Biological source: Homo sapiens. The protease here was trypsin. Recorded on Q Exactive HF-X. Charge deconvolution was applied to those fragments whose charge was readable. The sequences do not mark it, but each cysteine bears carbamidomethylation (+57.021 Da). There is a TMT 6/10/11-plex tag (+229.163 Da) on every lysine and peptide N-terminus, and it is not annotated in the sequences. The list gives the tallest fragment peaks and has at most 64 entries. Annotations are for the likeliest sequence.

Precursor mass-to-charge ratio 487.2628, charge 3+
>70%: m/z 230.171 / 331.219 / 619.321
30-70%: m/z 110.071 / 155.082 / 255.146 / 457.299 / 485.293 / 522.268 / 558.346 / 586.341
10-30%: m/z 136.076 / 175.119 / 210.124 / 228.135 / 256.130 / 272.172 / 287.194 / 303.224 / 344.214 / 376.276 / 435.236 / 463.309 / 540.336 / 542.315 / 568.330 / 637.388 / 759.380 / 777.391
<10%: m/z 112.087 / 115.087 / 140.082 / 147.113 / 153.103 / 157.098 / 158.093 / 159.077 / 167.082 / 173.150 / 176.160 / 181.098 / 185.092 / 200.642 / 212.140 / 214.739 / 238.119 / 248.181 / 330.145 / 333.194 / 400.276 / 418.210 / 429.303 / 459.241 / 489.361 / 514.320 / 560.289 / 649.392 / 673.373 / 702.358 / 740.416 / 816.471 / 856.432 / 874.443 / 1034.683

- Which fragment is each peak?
  112.087	R-NH3 immonium
136.076	Y immonium
155.082	int. PG
157.098	int. PS-CO
158.093	y1-NH3
159.077	int. GT
167.082	int. PS-H2O
175.119	y1
185.092	int. PS
230.171	whole tag
238.119	int. PGT-H2O
255.146	y2-NH3
256.130	int. PGT
272.172	y2
303.224	a1
331.219	b1
400.276	a2
418.210	y3-NH3
435.236	y3
457.299	a3
485.293	b3
522.268	y4
558.346	a4
568.330	b4-H2O
586.341	b4
619.321	y5
702.358	y6-H2O
740.416	b6
759.380	y7-H2O
777.391	y7
856.432	y8-H2O
874.443	y8

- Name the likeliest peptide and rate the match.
  TPGTPGTPSYPR
How sure: almost certain

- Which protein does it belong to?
  Microtubule-associated protein 2 (MAP2, P11137), residues 1613 to 1624.

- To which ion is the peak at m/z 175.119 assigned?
  The peak at m/z 175.119 is the ion y1, which here means the last residue (R), charge 1+.

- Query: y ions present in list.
  y1, y2, y3, y4, y5, y7 and y8.